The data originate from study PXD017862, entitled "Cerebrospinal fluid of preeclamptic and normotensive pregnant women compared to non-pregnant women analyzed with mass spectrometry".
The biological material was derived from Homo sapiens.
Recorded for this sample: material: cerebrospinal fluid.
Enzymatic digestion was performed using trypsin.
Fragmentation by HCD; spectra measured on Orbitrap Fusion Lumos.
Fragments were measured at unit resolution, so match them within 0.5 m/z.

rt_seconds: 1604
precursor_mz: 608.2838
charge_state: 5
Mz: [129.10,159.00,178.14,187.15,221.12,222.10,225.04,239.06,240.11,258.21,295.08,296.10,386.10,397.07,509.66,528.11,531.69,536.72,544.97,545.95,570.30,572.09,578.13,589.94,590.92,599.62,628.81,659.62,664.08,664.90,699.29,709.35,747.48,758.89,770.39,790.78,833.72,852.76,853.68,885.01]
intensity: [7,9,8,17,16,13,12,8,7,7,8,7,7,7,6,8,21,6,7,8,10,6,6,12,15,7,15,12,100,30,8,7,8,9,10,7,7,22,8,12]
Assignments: y6 (570.30), y7 +E (699.29), y8 +A (770.39), y18^3 (628.81), y24^3 (852.76), y25^3 +P (885.01), b2 +GE (187.15), b3 +A (258.21), b5 +GA (386.10)
Interpretation: GEAGAPGEEDIQGPTKADTEKWAEGGGHSR
Certainty: probable
Elemental formula: C126H193N39O49; Precursor mass error: +0.6 ppm; Share of listed intensity explained: 22%; Bonds covered: 8 of 29; Protein match: Secretogranin-1 (CHGB, P05060); Location: 102-131; Protein's organism: Homo sapiens; Measured neutral mass: 3036.383 Da; Stretches of unproven order: G1-E2, G4-A5, G7-Q12, G13-W22, G25-R30